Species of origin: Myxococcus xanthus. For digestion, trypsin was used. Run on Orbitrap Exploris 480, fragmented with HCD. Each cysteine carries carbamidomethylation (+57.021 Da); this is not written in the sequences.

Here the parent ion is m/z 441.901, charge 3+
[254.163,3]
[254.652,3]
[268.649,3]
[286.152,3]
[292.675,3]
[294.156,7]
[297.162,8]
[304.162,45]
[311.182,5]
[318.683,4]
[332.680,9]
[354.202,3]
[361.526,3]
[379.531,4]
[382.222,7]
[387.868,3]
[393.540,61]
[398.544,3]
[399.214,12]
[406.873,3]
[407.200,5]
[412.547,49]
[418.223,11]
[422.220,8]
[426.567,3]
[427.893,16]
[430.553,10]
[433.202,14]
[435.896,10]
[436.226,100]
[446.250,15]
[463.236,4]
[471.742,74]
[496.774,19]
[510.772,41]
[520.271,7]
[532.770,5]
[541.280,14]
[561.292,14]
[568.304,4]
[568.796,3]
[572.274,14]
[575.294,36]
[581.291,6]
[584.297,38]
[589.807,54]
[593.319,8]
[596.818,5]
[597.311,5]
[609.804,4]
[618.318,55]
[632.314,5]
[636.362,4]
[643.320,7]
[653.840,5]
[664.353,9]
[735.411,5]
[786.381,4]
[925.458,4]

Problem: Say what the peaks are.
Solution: 436.226 (precursor-NH3+++) | 471.742 (y8++) | 618.318 (y11-NH3++) | 589.807 (y10-NH3++) | 304.162 (y2) | 510.772 (b10++) | 575.294 (b11++) | 446.250 (b9++) | 541.280 (y9-NH3++) | 433.202 (y3) | 572.274 (y4-NH3) | 399.214 (y10+++) | 418.223 (y11+++) | 435.896 (precursor-H2O+++) | 332.680 (b7++) | 664.353 (b7) | 593.319 (b6) | 297.162 (b6++) | 643.320 (y5-NH3) | 382.222 (b4) | 311.182 (internal GPR) | 925.458 (y8-NH3) | 636.362 (a7) | 286.152 (y2-H2O) | 254.163 (internal PR)

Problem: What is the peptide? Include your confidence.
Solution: AGPRPNAAREER
Assignment confidence: firm